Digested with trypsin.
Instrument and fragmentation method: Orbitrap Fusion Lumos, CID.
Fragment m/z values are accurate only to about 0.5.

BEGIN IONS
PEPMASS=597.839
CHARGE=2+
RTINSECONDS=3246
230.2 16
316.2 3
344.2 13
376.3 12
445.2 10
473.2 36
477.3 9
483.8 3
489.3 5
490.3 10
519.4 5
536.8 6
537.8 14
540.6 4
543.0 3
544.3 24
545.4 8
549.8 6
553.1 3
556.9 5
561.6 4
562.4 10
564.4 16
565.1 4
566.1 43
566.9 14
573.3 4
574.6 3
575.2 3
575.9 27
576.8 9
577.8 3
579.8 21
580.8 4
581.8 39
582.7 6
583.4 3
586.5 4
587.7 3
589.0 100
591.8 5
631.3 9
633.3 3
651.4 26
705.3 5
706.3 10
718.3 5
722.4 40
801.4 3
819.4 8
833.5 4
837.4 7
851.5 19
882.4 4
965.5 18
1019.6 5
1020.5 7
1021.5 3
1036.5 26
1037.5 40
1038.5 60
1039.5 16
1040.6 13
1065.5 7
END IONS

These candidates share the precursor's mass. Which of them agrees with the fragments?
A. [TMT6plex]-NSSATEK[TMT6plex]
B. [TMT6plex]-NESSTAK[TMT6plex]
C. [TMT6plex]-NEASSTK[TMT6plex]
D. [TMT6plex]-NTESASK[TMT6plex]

Answer: C
Matched b and y fragment ions: 5 for A, 6 for B, 12 for C and 6 for D.

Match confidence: 99%
Ions assigned: 316.2: a1 | 344.2: b1 | 376.3: y1 | 445.2: a2 | 473.2: b2 | 477.3: y2 | 544.3: b3 | 545.4: b3 13C | 564.4: y3 | 589.0: precursor-H2O++ | 631.3: b4 | 633.3: y4-H2O | 651.4: y4 | 718.3: b5 | 722.4: y5 | 801.4: b6-H2O | 819.4: b6 | 833.5: y6-H2O | 851.5: y6